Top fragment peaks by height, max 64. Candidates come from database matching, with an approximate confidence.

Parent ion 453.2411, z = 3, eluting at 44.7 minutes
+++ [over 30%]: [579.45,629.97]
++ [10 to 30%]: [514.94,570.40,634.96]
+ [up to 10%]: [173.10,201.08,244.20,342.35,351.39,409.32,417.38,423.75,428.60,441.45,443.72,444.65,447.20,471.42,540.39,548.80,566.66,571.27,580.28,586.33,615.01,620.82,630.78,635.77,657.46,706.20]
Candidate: VTESFHAATGIPK 0.99
Modifications: none | Molecular formula: C61H96N16O19 | Monoisotopic mass: 1356.7038 Da | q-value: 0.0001 | Measured neutral mass: 1356.701 Da | Residues the ladder does not order: F5-K13
Interpreted peaks: 471.42 [y_9++] | 514.94 [y_10++ +S] | 579.45 [y_11++ +E] | 629.97 [y_12++ +T] | 201.08 [b_2 +VT] | 570.40 [y_11-H2O++] | 620.82 [y_12-H2O++] | 173.10 [a_2] | 447.20 [precursor-H2O+++]

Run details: Species sampled: Magallana gigas. Recorded for this sample: material: gill mitochondria; extract: phosphoprotein-enriched mitochondrial proteins. Digested with trypsin. Fragmentation was done with CID. Low-resolution MS/MS; allow 0.5 m/z on fragment masses.